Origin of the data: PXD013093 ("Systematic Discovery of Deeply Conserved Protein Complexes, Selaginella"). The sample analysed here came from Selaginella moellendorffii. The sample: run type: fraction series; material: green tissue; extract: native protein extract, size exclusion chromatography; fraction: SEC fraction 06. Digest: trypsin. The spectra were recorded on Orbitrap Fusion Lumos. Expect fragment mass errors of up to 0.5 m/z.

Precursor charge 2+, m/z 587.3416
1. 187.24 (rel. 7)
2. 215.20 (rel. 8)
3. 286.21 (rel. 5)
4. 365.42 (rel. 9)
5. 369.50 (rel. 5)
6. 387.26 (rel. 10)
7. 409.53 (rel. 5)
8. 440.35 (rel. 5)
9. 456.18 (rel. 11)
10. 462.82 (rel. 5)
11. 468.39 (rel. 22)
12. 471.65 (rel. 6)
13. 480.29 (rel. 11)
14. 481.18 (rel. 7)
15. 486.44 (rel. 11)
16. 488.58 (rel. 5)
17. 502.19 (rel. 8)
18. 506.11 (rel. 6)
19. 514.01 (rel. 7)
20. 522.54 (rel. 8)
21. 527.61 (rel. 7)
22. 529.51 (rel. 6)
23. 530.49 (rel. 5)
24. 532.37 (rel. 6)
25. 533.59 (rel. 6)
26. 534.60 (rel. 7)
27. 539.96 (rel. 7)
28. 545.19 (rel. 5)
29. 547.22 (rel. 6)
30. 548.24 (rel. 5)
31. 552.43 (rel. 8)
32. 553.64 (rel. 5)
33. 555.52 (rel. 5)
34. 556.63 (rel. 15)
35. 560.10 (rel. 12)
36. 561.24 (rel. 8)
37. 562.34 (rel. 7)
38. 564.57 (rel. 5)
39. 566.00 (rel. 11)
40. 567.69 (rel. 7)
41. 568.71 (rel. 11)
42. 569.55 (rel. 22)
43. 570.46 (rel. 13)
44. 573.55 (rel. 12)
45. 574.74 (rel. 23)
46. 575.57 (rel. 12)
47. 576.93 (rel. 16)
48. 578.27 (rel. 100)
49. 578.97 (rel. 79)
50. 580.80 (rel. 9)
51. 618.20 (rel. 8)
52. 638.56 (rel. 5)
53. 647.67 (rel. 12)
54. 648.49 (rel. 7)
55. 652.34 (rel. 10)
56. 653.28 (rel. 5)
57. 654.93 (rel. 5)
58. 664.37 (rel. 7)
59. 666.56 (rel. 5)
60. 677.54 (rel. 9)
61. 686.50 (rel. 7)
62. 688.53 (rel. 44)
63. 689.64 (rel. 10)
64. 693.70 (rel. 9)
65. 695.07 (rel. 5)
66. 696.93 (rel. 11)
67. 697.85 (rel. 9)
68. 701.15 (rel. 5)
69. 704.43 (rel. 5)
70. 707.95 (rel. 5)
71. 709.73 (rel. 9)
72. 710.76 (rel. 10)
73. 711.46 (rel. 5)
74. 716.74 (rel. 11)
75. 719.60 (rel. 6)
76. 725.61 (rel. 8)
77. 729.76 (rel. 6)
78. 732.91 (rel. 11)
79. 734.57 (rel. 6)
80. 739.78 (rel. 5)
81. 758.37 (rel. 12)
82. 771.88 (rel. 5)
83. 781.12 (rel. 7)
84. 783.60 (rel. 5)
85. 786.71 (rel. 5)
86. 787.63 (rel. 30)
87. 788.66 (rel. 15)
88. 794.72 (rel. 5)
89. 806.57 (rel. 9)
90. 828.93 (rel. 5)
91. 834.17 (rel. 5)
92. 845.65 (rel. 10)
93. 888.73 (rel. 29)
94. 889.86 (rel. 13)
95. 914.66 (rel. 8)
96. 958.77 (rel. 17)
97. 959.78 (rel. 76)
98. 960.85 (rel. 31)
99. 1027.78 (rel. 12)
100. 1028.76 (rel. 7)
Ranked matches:
#1 DVATVDSILLK 0.99
Modifications: none; Theoretical neutral mass: 1172.6653 Da; Precursor mass error: +2.9 ppm; Share of listed intensity explained: 39%
Fragment assignments:
ion	m/z
a2	187.24
b2	215.20
b3	286.21
b4	387.26
b5-H2O	468.39
b5 or y4	486.44
y5-H2O	555.52
y5	573.55
precursor-H2O++	578.27
y6 or b7	688.53
b8-H2O	783.60
y7	787.63
y7 isotope	788.66
y8	888.73
y8 isotope	889.86
b9	914.66
y9	959.78
y9 isotope	960.85
b10	1027.78
b10 isotope	1028.76